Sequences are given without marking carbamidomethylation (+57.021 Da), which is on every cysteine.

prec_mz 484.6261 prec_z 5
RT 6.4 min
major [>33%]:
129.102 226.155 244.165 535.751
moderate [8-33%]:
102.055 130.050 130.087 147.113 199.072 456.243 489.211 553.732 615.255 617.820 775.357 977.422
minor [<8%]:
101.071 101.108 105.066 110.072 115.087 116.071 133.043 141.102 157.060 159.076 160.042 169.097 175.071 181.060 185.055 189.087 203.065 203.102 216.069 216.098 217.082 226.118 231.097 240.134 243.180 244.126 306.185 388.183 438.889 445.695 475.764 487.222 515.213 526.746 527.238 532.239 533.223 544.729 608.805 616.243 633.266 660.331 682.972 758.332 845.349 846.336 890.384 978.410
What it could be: {"[+42.0106]-SSDDKSKSNDPKTEPKNCDPK": "90%"}
Modifications: acetylation on the N-terminus
Formula: C97H159N29O41S
Calculated monoisotopic mass: 2418.0969 Da
From protein: Late cornified envelope-like proline-rich protein 1 (LELP1, Q5T871)
Residues: 2-22
Species: Homo sapiens
Neutral mass: 2418.094 Da
Order not shown by the fragments: D3-D10, K12-K16, N17-D19
Interpreted peaks:
244.165 → y2
129.102 → y1-H2O
226.155 → y2-H2O
535.751 → y9-H2O++
147.113 → y1
615.255 → y5-H2O
553.732 → b10++
102.055 → a1
130.050 → b1
199.072 → b2-H2O
130.087 → y1-NH3
456.243 → int(PKTE)
616.243 → y5-NH3
544.729 → b10-H2O++
101.108 → imm K
203.065 → int(SD)
203.102 → int(TE-CO)
189.087 → a2
231.097 → int(TE)
175.071 → int(SD-CO)
633.266 → y5
185.055 → int(SD-H2O)
758.332 → b20+++
217.082 → b2
608.805 → y10++
133.043 → imm C(cam)

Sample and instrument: Source organism: Homo sapiens. The sample: material: ejaculated spermatozoa. Proteins were cut into peptides with trypsin. Fragment ions were generated by HCD.